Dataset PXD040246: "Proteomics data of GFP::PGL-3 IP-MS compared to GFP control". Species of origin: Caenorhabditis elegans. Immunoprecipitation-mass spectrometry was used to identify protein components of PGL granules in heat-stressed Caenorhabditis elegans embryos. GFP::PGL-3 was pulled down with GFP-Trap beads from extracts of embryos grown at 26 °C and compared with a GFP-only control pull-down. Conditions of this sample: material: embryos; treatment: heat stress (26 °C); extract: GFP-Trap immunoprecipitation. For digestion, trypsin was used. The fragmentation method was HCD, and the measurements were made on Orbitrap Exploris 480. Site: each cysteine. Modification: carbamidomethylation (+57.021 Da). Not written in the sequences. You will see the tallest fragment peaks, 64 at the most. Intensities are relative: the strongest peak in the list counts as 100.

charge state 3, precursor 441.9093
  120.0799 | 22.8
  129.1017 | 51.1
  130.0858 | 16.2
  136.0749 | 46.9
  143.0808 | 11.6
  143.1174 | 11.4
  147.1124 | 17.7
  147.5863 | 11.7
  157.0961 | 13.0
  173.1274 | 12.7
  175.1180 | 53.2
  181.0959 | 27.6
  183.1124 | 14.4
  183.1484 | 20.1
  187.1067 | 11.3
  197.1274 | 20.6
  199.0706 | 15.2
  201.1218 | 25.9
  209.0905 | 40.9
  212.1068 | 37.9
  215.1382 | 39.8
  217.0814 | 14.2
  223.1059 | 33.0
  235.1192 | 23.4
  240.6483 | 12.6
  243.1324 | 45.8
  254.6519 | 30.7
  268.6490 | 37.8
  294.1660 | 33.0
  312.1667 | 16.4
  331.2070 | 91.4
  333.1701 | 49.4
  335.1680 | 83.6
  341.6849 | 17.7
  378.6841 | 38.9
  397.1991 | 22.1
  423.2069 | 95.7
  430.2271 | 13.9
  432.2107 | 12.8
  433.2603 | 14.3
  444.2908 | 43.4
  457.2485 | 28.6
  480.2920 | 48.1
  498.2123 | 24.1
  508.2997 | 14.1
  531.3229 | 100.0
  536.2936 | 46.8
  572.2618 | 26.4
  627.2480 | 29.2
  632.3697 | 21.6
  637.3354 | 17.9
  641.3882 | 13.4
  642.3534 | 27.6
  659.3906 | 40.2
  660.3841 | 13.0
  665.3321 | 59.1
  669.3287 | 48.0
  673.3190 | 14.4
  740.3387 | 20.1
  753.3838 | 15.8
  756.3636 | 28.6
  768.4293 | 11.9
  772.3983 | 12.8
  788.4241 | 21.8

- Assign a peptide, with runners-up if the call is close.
  RHELEQSLGVR (99%)

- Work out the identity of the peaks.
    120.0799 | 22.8 unassigned
  129.1017 | 51.1 GV-CO internal
  130.0858 | 16.2 unassigned
  136.0749 | 46.9 unassigned
  143.0808 | 11.6 unassigned
  143.1174 | 11.4 unassigned
  147.1124 | 17.7 unassigned
  147.5863 | 11.7 b2(2+)
  157.0961 | 13.0 GV internal
  173.1274 | 12.7 SL-CO internal
  175.1180 | 53.2 y1
  181.0959 | 27.6 unassigned
  183.1124 | 14.4 SL-H2O internal
  183.1484 | 20.1 unassigned
  187.1067 | 11.3 unassigned
  197.1274 | 20.6 unassigned
  199.0706 | 15.2 unassigned
  201.1218 | 25.9 SL internal
  209.0905 | 40.9 unassigned
  212.1068 | 37.9 b3(2+)
  215.1382 | 39.8 EL-CO internal
  217.0814 | 14.2 unassigned
  223.1059 | 33.0 unassigned
  235.1192 | 23.4 unassigned
  240.6483 | 12.6 unassigned
  243.1324 | 45.8 EL internal
  254.6519 | 30.7 unassigned
  268.6490 | 37.8 b4(2+)
  294.1660 | 33.0 b2
  312.1667 | 16.4 unassigned
  331.2070 | 91.4 y3
  333.1701 | 49.4 b5(2+)
  335.1680 | 83.6 unassigned
  341.6849 | 17.7 unassigned
  378.6841 | 38.9 unassigned
  397.1991 | 22.1 b6(2+)
  423.2069 | 95.7 b3
  430.2271 | 13.9 unassigned
  432.2107 | 12.8 unassigned
  433.2603 | 14.3 unassigned
  444.2908 | 43.4 y4
  457.2485 | 28.6 unassigned
  480.2920 | 48.1 unassigned
  498.2123 | 24.1 unassigned
  508.2997 | 14.1 a4
  531.3229 | 100.0 y5
  536.2936 | 46.8 b4
  572.2618 | 26.4 unassigned
  627.2480 | 29.2 unassigned
  632.3697 | 21.6 unassigned
  637.3354 | 17.9 a5
  641.3882 | 13.4 unassigned
  642.3534 | 27.6 y6-NH3
  659.3906 | 40.2 unassigned
  660.3841 | 13.0 unassigned
  665.3321 | 59.1 b5
  669.3287 | 48.0 unassigned
  673.3190 | 14.4 unassigned
  740.3387 | 20.1 unassigned
  753.3838 | 15.8 unassigned
  756.3636 | 28.6 unassigned
  768.4293 | 11.9 unassigned
  772.3983 | 12.8 unassigned
  788.4241 | 21.8 y7

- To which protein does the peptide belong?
  SWI/SNF chromatin-remodeling accessory subunit 2 (swsn-2.2, O02101), residues 437 to 447.

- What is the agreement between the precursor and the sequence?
  The calculated m/z is 441.9091, so the error is +0.4 ppm.